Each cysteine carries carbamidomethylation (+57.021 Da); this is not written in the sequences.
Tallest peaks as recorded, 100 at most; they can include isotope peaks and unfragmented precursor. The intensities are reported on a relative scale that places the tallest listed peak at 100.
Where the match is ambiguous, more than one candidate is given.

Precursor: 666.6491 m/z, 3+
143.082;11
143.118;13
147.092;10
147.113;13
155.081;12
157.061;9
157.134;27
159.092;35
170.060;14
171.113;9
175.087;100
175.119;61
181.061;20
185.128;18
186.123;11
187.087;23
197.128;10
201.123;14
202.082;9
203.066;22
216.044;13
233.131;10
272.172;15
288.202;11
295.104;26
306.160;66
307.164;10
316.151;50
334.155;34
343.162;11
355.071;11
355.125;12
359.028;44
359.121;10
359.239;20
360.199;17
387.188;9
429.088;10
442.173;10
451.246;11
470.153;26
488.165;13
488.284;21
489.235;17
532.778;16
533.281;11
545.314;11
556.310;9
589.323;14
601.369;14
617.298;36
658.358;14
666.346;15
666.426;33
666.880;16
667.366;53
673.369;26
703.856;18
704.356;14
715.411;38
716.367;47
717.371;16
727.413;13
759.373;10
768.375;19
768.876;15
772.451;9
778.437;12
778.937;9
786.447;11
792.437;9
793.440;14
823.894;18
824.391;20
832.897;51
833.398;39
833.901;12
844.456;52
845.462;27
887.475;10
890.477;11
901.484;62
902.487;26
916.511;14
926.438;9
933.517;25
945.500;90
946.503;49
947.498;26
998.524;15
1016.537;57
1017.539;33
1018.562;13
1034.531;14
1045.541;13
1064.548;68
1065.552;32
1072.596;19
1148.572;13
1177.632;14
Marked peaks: Imm-W at 159.092, y1 at 175.119, a2 at 306.160, a2 isotope at 307.164, b2 at 334.155, internal NDI at 343.162, internal END at 359.121, y3 at 360.199, y8 2+ at 451.246, internal EEND at 488.165, y9 2+ at 532.778, y9 2+ isotope at 533.281, y10 2+ at 589.323, y5 at 617.298, y12 2+ at 703.856, y12 2+ isotope at 704.356, y6 at 716.367, y6 isotope at 717.371, y13-H2O 2+ at 759.373, y13 2+ at 768.375, y13 2+ isotope at 768.876, y14-H2O 2+ at 823.894, y14-NH3 2+ at 824.391, y14 2+ at 832.897, y14 2+ isotope at 833.398, y14 2+ 2nd isotope at 833.901, y7 at 844.456, y7 isotope at 845.462, y8 at 901.484, y8 isotope at 902.487, y9 at 1064.548, y9 isotope at 1065.552, y10 at 1177.632
Peptide call: FWEENDIYGKVQEANR
How sure: 0.99
Other possibilities: nothing close
Precursor error: -1.2 ppm | Intensity explained: 40% | Bond coverage: 11 of 15 | Precursor neutral mass: 1996.925 Da

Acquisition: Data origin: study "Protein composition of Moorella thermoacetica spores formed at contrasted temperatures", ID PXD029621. The sample material stems from Moorella thermoacetica ATCC 39073. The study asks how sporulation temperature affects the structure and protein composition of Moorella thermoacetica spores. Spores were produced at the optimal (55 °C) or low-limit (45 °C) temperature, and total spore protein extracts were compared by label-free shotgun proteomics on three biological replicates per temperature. The sample: strain: ATCC 39073; material: spores; treatment: sporulation at 55 °C; medium: meat liver agar; extract: total spore protein extract. Enzymatic digestion was performed using trypsin. Spectra were recorded on Exactive Plus using HCD fragmentation.